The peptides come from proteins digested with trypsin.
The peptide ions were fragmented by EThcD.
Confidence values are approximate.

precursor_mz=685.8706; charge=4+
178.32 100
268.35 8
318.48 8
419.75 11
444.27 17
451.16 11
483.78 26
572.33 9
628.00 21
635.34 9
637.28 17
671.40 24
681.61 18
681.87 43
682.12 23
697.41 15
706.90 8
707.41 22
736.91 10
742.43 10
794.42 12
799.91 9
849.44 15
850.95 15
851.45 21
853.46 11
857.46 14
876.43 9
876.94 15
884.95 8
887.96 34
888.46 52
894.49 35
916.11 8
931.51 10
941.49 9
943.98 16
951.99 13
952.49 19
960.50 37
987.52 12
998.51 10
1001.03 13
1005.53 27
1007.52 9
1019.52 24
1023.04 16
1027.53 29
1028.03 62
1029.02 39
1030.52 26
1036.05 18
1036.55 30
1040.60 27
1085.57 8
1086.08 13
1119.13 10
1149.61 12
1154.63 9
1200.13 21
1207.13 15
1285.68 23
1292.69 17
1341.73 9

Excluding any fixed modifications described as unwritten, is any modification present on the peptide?
Nope.

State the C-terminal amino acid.
Arginine [R].

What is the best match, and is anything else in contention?
#1 RVGNQVALQGNMDPTVLYAKPEAIR - 99%

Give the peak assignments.
736.91 is y13++ | 887.96 is y16++ | 951.99 is y17++ | 1292.69 is y24++ | 697.41 is z6+ | 931.51 is z8+ | 794.42 is z14++ | 851.45 is z15++ | 943.98 is z17++ | 1036.05 is z19++ | 1085.57 is z20++ | 1149.61 is z21++ | 419.75 is b8++ | 483.78 is b9++ | 444.27 is c4+ | 572.33 is c5+ | 671.40 is c6+ | 742.43 is c7+ | 1040.60 is c10+ | 1154.63 is c11+ | 1285.68 is c12+ | 799.91 is c15++ | 849.44 is c16++ | 987.52 is c18++ | 1023.04 is c19++ | 1200.13 is c22++ | 850.95 is y15-NH3++ | 888.46 is b17-H2O++ | 681.61 is precursor-NH3++++ | 681.87 is precursor-NH3++++ isotope | 682.12 is precursor-NH3++++ 2nd isotope | 952.49 is y17++ isotope | 1036.55 is z19++ isotope | 1086.08 is z20++ isotope

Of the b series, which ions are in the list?
b8 and b9.